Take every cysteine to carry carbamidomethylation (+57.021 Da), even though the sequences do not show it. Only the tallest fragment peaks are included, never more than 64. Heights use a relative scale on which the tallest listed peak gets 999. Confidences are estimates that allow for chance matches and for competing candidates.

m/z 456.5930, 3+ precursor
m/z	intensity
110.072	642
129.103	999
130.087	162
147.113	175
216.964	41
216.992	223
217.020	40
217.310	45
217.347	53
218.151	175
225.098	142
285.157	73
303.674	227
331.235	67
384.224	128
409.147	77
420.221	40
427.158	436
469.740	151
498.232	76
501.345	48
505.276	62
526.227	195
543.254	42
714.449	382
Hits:
#1 HSSDVKGGVAVIAK	near certain, 99%
Molecular formula: C59H102N18O19; Precursor mass error: +0.2 ppm; Explained intensity: 81%; Bond coverage: 9 of 13; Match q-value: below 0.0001; Protein match: 1-acyl-sn-glycerol-3-phosphate acyltransferase (IGS65_004875, A0AAX1K0J7); Protein positions: 119-132; Taxon: Streptococcus mutans
Peak annotations: 110.072 is immonium H; 129.103 is y1-H2O; 130.087 is y1-NH3; 147.113 is y1; 218.151 is y2; 225.098 is b2; 285.157 is GGVA internal; 331.235 is y3; 409.147 is b4-H2O; 427.158 is b4; 469.740 is b10 2+; 498.232 is a5; 501.345 is y5; 526.227 is b5; 714.449 is y8

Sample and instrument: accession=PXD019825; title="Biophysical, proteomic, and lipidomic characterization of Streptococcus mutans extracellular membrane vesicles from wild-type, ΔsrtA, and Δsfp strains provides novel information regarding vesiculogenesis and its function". The biological material was derived from Streptococcus mutans serotype C. Sample conditions: material: cytoplasmic membrane; medium: Terleckyj defined medium; genotype: wild type. The protease here was trypsin. These spectra were measured on Q Exactive HF.